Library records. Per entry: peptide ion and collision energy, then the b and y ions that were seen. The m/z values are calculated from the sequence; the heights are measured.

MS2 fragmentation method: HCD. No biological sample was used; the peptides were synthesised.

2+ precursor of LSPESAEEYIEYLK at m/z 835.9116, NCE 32
x=1557.732 y=2 y13
x=1470.700 y=15 y12
x=1373.647 y=31 y11
x=1244.604 y=90 y10
x=1157.573 y=28 y9
x=1086.535 y=36 y8
x=1006.436 y=2 b9
x=957.493 y=31 y7
x=843.373 y=1 b8
x=828.450 y=30 y6
x=779.370 y=6 y13^2
x=735.854 y=100 y12^2
x=714.330 y=1 b7
x=665.387 y=21 y5
x=585.288 y=1 b6
x=552.303 y=38 y4
x=427.219 y=2 b4
x=423.260 y=36 y3
x=260.197 y=22 y2
x=201.123 y=15 b2
x=147.113 y=25 y1

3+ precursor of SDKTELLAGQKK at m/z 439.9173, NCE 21
x=787.420 y=27 b7
x=674.336 y=92 b6
x=644.409 y=18 y6
x=586.320 y=8 b11^2
x=561.251 y=26 b5
x=558.343 y=28 y10^2
x=531.325 y=100 y5
x=494.295 y=13 y9^2
x=460.288 y=50 y4
x=394.213 y=14 b7^2
x=379.250 y=11 y7^2
x=337.671 y=9 b6^2
x=322.708 y=27 y6^2
x=266.166 y=41 y5^2
x=230.648 y=6 y4^2
x=203.066 y=10 b2
x=147.113 y=16 y1

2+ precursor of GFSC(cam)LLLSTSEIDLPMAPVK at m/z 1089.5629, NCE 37
x=1613.882 y=3 y15
x=1387.714 y=8 y13
x=1300.682 y=6 y12
x=1199.634 y=4 y11
x=870.475 y=5 y8
x=755.448 y=25 y7
x=678.328 y=5 b6
x=642.364 y=100 y6
x=565.244 y=8 b5
x=545.312 y=4 y5
x=452.160 y=5 b4
x=414.271 y=42 y4
x=343.234 y=95 y3
x=292.129 y=13 b3
x=246.181 y=10 y2
x=205.097 y=19 b2
x=147.113 y=20 y1

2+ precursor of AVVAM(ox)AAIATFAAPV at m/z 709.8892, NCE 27
x=1204.639 y=1 b13
x=1133.602 y=4 b12
x=1062.565 y=1 b11
x=915.497 y=5 b10
x=814.449 y=5 b9
x=743.412 y=7 b8
x=630.328 y=7 b7
x=559.291 y=3 b6
x=488.254 y=2 b5
x=341.218 y=1 b4
x=286.176 y=7 y3
x=270.181 y=2 b3
x=215.139 y=100 y2
x=171.113 y=2 b2
x=118.086 y=1 y1

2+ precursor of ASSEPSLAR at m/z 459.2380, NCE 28
x=846.432 y=5 y8
x=759.400 y=30 y7
x=672.367 y=9 y6
x=543.325 y=100 y5
x=446.272 y=4 y4
x=380.203 y=3 y7^2
x=375.151 y=5 b4
x=359.240 y=2 y3
x=272.166 y=35 y5^2
x=246.156 y=3 y2
x=246.108 y=2 b3
x=175.119 y=9 y1
x=159.076 y=14 b2

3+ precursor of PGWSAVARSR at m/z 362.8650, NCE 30
x=746.427 y=7 y7
x=659.395 y=3 y6
x=588.358 y=3 y5
x=499.230 y=1 b5
x=495.267 y=100 y9^2
x=489.289 y=3 y4
x=466.757 y=24 y8^2
x=373.717 y=23 y7^2
x=341.161 y=1 b3
x=330.201 y=4 y6^2
x=294.682 y=2 y5^2
x=262.151 y=2 y2
x=245.148 y=1 y4^2
x=175.119 y=7 y1
x=155.081 y=7 b2

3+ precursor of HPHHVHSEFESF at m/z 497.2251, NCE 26
x=745.364 y=4 b6
x=662.794 y=37 b11^2
x=619.279 y=66 b10^2
x=608.305 y=4 b5
x=554.757 y=25 b9^2
x=509.237 y=2 b4
x=491.219 y=12 y8^2
x=481.223 y=20 b8^2
x=416.702 y=3 b7^2
x=373.186 y=3 b6^2
x=253.118 y=44 y2
x=235.119 y=35 b2
x=166.086 y=100 y1

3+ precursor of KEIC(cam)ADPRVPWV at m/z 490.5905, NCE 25
x=753.441 y=9 y6
x=717.324 y=38 b6
x=676.843 y=100 b11^2
x=656.388 y=1 y5
x=602.297 y=5 b5
x=583.803 y=18 b10^2
x=535.277 y=27 b9^2
x=531.260 y=5 b4
x=500.287 y=1 y4
x=485.742 y=7 b8^2
x=434.737 y=1 y7^2
x=401.218 y=6 y3
x=377.224 y=16 y6^2
x=371.229 y=4 b3
x=359.165 y=4 b6^2
x=304.166 y=4 y2
x=301.652 y=1 b5^2
x=266.133 y=2 b4^2
x=258.145 y=1 b2
x=118.086 y=63 y1

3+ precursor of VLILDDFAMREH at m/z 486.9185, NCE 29
x=1133.504 y=23 y9
x=1020.420 y=63 y8
x=905.393 y=28 y7
x=790.366 y=26 y6
x=680.340 y=27 y11^2
x=643.298 y=32 y5
x=623.798 y=94 y10^2
x=572.261 y=26 y4
x=567.256 y=100 y9^2
x=510.714 y=47 y8^2
x=453.200 y=19 y7^2
x=441.220 y=12 y3
x=395.687 y=13 y6^2
x=326.244 y=7 b3
x=285.119 y=4 y2
x=213.160 y=63 b2
x=156.077 y=62 y1

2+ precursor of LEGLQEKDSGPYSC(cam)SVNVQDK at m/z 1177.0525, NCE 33
x=1683.764 y=6 y15
x=1651.727 y=2 b15
x=1555.669 y=22 y14
x=1440.642 y=28 y13
x=1404.664 y=8 b13
x=1353.610 y=27 y12
x=1317.632 y=13 b12
x=1296.589 y=32 y11
x=1120.510 y=6 y20^2
x=1104.000 y=3 b20^2
x=1057.516 y=29 b10
x=1055.989 y=29 y19^2
x=1036.473 y=41 y9
x=1027.478 y=3 y18^2
x=1000.495 y=27 b9
x=982.457 y=16 b18^2
x=970.936 y=13 y17^2
x=949.441 y=27 y8
x=932.923 y=6 b17^2
x=913.463 y=42 b8
x=906.907 y=7 y16^2
x=842.386 y=9 y15^2
x=826.367 y=3 b15^2
x=798.436 y=14 b7
x=789.410 y=32 y7
x=702.378 y=18 y6
x=670.341 y=18 b6
x=659.320 y=2 b12^2
x=603.310 y=100 y5
x=541.298 y=19 b5
x=489.267 y=47 y4
x=413.239 y=20 b4
x=390.198 y=65 y3
x=300.155 y=69 b3
x=262.140 y=43 y2
x=243.134 y=28 b2
x=147.113 y=14 y1